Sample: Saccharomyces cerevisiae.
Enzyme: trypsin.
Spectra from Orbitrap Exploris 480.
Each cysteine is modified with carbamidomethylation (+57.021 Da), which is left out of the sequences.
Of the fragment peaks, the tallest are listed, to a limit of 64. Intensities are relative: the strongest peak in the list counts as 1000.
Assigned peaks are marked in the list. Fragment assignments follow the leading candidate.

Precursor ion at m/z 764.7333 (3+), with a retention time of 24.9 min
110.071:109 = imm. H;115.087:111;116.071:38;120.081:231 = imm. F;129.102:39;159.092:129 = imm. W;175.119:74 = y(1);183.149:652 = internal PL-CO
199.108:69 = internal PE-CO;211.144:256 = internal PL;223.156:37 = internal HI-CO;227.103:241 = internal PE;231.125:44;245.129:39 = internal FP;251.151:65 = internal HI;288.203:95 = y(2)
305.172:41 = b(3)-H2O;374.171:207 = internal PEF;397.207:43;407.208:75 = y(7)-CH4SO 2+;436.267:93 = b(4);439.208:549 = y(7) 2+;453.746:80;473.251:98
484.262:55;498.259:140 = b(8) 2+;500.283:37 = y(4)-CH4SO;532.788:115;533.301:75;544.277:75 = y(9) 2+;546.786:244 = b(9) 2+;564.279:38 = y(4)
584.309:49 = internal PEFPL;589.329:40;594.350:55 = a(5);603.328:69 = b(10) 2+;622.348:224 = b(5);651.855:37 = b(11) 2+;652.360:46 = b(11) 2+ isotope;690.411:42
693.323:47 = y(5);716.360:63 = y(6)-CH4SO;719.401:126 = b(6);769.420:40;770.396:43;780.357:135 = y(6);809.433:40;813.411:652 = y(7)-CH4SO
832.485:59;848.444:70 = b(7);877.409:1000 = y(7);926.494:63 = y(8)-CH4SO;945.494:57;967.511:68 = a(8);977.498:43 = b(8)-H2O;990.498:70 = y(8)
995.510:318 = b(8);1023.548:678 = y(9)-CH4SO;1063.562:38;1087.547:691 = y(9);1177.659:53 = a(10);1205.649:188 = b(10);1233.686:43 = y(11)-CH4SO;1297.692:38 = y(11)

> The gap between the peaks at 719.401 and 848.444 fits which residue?
Here the gap is 129.043, a match for glutamate (E) with its residue mass of 129.043.

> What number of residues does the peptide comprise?
Its length is 19 residues.

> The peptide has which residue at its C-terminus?
Residue: arginine (R).

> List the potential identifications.
- GKHIWPEFPLPLPSEM(ox)EIR (almost certain)

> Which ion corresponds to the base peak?
m/z 877.409 is identified as y(7), representing the last 7 residues (PSEMEIR), charge 1+.

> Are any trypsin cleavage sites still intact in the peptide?
Cleavage was missed after K2, for a total of 1.